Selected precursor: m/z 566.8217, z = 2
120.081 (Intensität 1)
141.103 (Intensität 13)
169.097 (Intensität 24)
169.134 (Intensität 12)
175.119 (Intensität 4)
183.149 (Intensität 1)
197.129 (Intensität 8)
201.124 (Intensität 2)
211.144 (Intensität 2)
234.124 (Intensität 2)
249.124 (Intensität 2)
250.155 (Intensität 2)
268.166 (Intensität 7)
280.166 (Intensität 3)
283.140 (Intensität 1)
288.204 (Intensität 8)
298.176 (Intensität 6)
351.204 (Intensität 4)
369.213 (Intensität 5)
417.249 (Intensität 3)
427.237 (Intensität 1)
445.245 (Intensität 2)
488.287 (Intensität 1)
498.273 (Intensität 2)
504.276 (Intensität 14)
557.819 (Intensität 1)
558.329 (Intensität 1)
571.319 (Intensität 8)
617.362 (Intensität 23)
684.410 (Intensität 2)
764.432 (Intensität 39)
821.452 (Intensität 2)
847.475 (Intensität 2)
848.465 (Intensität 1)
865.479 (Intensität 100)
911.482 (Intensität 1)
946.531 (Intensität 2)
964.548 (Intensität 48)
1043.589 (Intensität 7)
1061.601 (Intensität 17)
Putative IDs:
1. APVTFLSELR - high
Mods: none
Mass error: +0.0 ppm
Intensity explained: 94%
Backbone bonds with an ion: 9 of 9
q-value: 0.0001
Protein match: CCR4-NOT transcription complex subunit 1 (LOC113504324, A0A7E5WNX7)
Location: 2204-2213
Organism: Trichoplusia ni
Neutral mass: 1131.629 Da
Residues whose order the peaks leave open: none
Fragment annotation: 865.479 y7 | 964.548 y8 | 764.432 y6 | 169.097 b2 | 617.362 y5 | 1061.601 y9 | 504.276 y4 | 141.103 a2 | 169.134 internal PV-CO | 288.204 y2 | 197.129 internal PV | 1043.589 y9-H2O | 268.166 b3 | 298.176 internal PVT | 369.213 b4 | 175.119 y1 | 351.204 b4-H2O | 280.166 internal PVT-H2O | 417.249 y3 | 946.531 y8-H2O | 847.475 y7-H2O | 445.245 internal PVTF | 201.124 internal VT | 250.155 b3-H2O | 498.273 b5-H2O | 249.124 internal TF | 120.081 F immonium | 558.329 internal PVTFL | 557.819 p-H2O++

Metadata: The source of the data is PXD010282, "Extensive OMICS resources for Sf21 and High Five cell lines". Organisms in this study: Spodoptera frugiperda and Trichoplusia ni. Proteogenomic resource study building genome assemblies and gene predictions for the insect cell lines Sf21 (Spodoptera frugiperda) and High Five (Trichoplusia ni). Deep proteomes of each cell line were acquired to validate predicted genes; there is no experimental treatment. Sample details: strain: High Five; material: cells; extract: tryptic peptides, high pH reversed-phase prefractionated; method: MaxQuant Andromeda peak list, HCD FTMS. Cleavage enzyme: trypsin. These are deconvoluted peaks, so an ion of higher charge, the precursor included, can appear at its 1+ m/z.